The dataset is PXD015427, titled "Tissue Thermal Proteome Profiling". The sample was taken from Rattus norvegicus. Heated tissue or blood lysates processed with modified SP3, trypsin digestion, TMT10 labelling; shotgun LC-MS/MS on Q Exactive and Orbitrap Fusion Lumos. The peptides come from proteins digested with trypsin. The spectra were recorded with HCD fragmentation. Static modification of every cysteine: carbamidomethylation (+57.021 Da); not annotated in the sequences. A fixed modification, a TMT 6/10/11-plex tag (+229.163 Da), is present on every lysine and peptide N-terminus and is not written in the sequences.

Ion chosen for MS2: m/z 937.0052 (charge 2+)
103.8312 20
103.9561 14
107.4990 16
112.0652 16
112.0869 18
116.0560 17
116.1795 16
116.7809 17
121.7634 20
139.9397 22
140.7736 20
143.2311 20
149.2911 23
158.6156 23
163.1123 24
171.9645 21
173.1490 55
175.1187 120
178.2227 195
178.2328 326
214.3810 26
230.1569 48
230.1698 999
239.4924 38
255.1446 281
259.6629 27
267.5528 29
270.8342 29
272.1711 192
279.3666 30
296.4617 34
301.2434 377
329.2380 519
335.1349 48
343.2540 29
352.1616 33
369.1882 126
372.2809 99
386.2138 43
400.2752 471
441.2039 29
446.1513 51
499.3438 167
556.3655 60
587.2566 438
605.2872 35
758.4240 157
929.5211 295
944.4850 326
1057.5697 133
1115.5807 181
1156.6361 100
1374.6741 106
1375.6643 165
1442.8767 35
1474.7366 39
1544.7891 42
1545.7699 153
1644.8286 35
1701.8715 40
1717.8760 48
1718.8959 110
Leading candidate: VAVGSDADLVIW(+31.99)NPR
Chance of being right: 90%
Modified residues: dioxidation on W12
Monoisotopic mass: 1871.9944 Da
Precursor mass error: +0.8 ppm
Matched intensity: 72%
Bonds covered: 11 of 14
Protein match: Dihydropyrimidinase-related protein 4 (Dpysl4, Q62951)
Precursor neutral mass: 1871.996 Da
Matched peaks: 112.0869 = imm(R-NH3); 175.1187 = y1; 230.1698 = cleaved tag; 255.1446 = y2-NH3; 272.1711 = y2; 301.2434 = a1; 329.2380 = b1; 369.1882 = y3-NH3; 372.2809 = a2; 386.2138 = y3; 400.2752 = b2; 499.3438 = b3; 556.3655 = b4; 587.2566 = y4-NH3; 758.4240 = b6; 929.5211 = y7; 944.4850 = b8; 1057.5697 = b9; 1115.5807 = y9; 1156.6361 = b10; 1374.6741 = y12